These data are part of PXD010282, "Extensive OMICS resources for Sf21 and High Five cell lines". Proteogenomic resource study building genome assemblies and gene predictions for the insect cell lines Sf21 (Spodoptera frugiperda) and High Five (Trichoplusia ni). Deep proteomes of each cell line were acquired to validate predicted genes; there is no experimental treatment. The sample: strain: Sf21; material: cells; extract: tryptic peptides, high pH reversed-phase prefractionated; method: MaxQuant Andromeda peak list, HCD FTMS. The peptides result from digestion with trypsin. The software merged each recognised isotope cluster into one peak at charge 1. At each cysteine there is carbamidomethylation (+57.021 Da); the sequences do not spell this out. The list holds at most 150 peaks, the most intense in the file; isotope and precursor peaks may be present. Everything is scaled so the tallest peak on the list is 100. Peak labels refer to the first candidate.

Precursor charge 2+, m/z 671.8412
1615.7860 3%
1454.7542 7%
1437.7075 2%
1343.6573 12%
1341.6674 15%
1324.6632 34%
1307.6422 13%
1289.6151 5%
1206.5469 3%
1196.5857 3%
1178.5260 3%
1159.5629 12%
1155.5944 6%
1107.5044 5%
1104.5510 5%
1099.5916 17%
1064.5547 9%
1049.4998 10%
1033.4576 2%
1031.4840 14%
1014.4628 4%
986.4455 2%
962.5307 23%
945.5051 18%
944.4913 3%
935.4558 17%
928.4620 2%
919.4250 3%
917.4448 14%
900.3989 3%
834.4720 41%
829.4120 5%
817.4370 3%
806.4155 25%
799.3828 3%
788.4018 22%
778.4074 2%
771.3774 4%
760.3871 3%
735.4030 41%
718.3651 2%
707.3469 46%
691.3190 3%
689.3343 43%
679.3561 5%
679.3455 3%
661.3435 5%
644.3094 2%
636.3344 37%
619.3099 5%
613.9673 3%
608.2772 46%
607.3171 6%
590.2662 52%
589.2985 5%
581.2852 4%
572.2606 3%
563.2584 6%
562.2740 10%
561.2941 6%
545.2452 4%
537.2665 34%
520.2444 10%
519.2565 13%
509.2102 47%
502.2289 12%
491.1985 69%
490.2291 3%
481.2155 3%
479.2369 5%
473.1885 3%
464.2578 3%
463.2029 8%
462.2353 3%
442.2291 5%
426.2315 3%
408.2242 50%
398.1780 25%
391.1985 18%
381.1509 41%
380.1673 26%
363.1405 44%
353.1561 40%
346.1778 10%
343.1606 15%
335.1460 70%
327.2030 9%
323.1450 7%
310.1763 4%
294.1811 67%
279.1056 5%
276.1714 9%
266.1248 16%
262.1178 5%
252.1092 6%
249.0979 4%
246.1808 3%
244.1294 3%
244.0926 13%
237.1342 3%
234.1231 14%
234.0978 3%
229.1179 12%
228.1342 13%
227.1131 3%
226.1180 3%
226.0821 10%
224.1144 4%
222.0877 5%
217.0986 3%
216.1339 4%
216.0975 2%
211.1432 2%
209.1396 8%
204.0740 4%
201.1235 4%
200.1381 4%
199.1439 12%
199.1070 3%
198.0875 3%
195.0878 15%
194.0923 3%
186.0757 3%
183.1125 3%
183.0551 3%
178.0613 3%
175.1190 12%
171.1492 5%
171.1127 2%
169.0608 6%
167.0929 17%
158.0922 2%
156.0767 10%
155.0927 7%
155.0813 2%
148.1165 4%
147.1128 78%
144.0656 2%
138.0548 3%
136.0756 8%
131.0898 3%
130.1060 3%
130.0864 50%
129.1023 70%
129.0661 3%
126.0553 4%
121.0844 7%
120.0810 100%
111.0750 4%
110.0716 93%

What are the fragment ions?
147.1128,y1
294.1811,y2
408.2242,y3
537.2665,y4
636.3344,y5
735.4030,y6
834.4720,y7
962.5307,y8
1099.5916,y9
607.3171,y11 2+
244.0926,b3
381.1509,b4
509.2102,b5
608.2772,b6
707.3469,b7
806.4155,b8
935.4558,b9
1049.4998,b10
129.1023,y1-H2O
130.0864,y1-NH3
276.1714,y2-H2O
391.1985,y3-NH3
519.2565,y4-H2O
520.2444,y4-NH3
619.3099,y5-NH3
945.5051,y8-NH3
169.0608,b2-H2O
226.0821,b3-H2O
363.1405,b4-H2O
491.1985,b5-H2O
590.2662,b6-H2O
689.3343,b7-H2O
788.4018,b8-H2O
917.4448,b9-H2O
1031.4840,b10-H2O
216.0975,a3
353.1561,a4
481.2155,a5
679.3561,a7
167.0929,int GH-CO
171.1492,int VV-CO
195.0878,int GH
199.1439,int VV
200.1381,int QV-CO
201.1235,int VE-CO
228.1342,int QV
229.1179,int VE
234.1231,int NF-CO
252.1092,int GGH
262.1178,int NF
266.1248,int HQ
323.1450,int GHQ
327.2030,int QVV
343.1606,int VEN
380.1673,int GGHQ
442.2291,int VVEN
464.2578,int HQVV
490.2291,int VENF
110.0716,H immonium
120.0810,F immonium
111.0750,H immonium isotope
121.0844,F immonium isotope
130.1060,y1-H2O isotope
131.0898,y1-NH3 isotope
148.1165,y1 isotope

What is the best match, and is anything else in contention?
EGGHQVVVENFK
Chance of being right: 99%
Other candidates: n/a

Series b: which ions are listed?
b3, b4, b5, b6, b7, b8, b9 and b10.

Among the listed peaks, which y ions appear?
y1, y2, y3, y4, y5, y6, y7, y8, y9 and y11.